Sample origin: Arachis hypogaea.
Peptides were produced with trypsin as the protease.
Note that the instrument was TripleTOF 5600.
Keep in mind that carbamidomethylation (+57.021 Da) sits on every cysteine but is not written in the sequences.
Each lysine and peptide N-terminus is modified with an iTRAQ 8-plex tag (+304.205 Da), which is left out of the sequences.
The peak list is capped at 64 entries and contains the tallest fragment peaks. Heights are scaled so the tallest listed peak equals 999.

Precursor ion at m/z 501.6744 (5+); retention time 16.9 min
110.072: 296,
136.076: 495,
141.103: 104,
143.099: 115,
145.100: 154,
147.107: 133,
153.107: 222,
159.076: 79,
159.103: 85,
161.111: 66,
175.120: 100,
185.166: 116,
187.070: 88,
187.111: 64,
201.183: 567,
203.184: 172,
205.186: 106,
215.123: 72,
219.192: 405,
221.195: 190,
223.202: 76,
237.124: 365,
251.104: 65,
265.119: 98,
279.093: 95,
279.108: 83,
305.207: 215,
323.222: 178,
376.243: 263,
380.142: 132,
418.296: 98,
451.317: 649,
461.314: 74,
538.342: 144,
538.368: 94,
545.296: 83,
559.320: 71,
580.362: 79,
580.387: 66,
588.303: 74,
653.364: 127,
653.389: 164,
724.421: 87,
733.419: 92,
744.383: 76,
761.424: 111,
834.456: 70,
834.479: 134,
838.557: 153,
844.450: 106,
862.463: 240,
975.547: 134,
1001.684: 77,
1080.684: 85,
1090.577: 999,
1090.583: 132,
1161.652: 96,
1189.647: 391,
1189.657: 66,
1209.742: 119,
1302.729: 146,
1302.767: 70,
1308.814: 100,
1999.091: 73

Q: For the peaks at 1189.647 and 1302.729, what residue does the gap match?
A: The step is 113.082; leucine or isoleucine (L/I) has residue mass 113.084 and matches it.

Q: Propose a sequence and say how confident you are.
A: RDGQTLN(deam)VLVTYDAN(deam)SK
Certainty: very high

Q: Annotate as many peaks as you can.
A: 136.076 = Y immonium, 380.142 = TYD internal, 451.317 = y1, 461.314 = b1, 538.342 = y2, 559.320 = b2-NH3, 653.389 = y3, 724.421 = y4, 733.419 = a4, 744.383 = b4-NH3, 761.424 = b4, 844.450 = b5-H2O, 862.463 = b5, 975.547 = b6, 1090.577 = b7, 1161.652 = a8, 1189.647 = b8, 1302.729 = b9

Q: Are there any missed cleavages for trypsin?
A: Yes; the enzyme missed 1, after R1.

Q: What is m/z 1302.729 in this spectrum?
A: The signal at m/z 1302.729 is annotated b9: the first 9 residues (RDGQTLNVL), charge 1+.

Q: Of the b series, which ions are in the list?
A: b1, b4, b5, b6, b7, b8 and b9.

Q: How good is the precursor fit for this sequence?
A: The m/z should be 501.6749 in theory, so the error is -0.9 ppm.